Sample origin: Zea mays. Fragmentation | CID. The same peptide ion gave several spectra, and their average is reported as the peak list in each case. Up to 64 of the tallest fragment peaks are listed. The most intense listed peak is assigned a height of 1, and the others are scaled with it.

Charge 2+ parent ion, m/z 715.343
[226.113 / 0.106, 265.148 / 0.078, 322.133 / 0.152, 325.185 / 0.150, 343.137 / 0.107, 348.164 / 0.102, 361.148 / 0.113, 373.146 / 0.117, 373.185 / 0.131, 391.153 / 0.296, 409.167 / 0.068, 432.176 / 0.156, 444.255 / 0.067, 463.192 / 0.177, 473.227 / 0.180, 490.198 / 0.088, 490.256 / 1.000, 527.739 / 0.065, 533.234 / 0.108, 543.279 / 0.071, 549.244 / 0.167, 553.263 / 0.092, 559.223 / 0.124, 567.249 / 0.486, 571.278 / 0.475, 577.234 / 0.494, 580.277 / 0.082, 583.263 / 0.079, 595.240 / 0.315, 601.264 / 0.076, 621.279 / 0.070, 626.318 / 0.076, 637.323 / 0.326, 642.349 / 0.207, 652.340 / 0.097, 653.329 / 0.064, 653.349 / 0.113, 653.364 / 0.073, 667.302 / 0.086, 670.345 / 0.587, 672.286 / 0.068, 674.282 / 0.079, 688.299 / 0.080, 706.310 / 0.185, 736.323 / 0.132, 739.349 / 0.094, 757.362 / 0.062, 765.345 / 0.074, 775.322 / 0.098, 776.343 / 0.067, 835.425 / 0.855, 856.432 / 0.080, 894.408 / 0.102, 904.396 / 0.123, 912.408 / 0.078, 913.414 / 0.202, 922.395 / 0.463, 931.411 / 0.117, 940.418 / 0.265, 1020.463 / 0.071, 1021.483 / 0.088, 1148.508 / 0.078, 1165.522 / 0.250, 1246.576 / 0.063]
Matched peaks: 265.148 y2 +VF, 490.256 y4 +PQ, 637.323 y5 +F, 835.425 y7 +PT, 1021.483 y8 +W, 322.133 b3 +AYS, 409.167 b4 +S, 595.240 b5 +W, 940.418 b8 +PTF, 1165.522 b10 +PQ, 473.227 y4-NH3, 391.153 b4-H2O, 577.234 b5-H2O, 674.282 b6-H2O, 775.322 b7-H2O, 922.395 b8-H2O, 1148.508 b10-NH3, 1246.576 b11-H2O, 567.249 a5, 912.408 a8, 706.310 precursor-H2O++, 226.113 int. PQ, 325.185 int. PQV, 343.137 int. SSW-H2O, 361.148 int. SSW, 373.185 int. FPQ, 571.278 int. PTFPQ, 670.345 int. PTFPQV
Top candidate: AYSSWPTFPQVF [confident, 99%]
Modified residues: none
Elemental formula: C71H92N14O18
Calculated monoisotopic mass: 1428.6714 Da
Share of listed intensity explained: 68%